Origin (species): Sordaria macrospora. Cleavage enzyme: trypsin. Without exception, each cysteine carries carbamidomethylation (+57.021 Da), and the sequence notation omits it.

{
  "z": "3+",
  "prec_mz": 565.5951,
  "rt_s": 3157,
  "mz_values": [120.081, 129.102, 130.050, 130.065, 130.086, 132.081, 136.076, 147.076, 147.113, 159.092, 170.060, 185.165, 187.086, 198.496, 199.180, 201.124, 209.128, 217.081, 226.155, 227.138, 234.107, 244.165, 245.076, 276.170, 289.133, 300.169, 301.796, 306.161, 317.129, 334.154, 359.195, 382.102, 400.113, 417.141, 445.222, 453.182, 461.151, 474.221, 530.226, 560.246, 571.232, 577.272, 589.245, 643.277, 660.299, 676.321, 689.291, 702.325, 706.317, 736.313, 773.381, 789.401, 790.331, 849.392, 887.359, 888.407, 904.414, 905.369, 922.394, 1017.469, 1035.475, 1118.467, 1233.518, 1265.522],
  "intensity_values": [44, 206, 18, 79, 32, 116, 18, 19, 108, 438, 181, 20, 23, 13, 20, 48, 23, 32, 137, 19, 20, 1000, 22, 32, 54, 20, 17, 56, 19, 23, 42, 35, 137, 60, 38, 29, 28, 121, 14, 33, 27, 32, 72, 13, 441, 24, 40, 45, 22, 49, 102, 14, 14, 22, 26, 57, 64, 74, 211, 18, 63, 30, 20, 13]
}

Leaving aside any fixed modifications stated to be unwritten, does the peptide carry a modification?
No, none.

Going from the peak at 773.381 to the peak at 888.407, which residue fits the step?
Gap of 115.026 observed, consistent with residue mass 115.027 for aspartate (D).

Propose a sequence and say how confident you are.
WFKDETDIWDDPK (confidence 99%)

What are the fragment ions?
y1 at 147.11, y2 at 244.17, y3 at 359.20, y4 at 474.22, y5 at 660.30, y6 at 773.38, y7 at 888.41, y10 at 1233.52, b2 at 334.15, b4 at 577.27, b5 at 706.32, b7 at 922.39, b8 at 1035.48, y1-H2O at 129.10, y1-NH3 at 130.09, y2-H2O at 226.16, y2-NH3 at 227.14, y5-NH3 at 643.28, b3-NH3 at 445.22, b4-NH3 at 560.25, b5-NH3 at 689.29, b6-NH3 at 790.33, b7-NH3 at 905.37, b7-NH3++ at 453.18, b8-H2O at 1017.47, a2 at 306.16, int(TD) at 217.08, int(DE) at 245.08, int(FK) at 276.17, int(IW) at 300.17, int(WDD) at 417.14, int(DETD) at 461.15, int(DIWD) at 530.23, immonium F at 120.08, immonium W at 159.09

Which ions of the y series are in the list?
y1, y2, y3, y4, y5, y6, y7 and y10.

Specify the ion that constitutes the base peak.
m/z 244.165 represents y2, namely the last 2 residues (PK), charge 1+.

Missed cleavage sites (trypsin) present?
1 in total, after K3.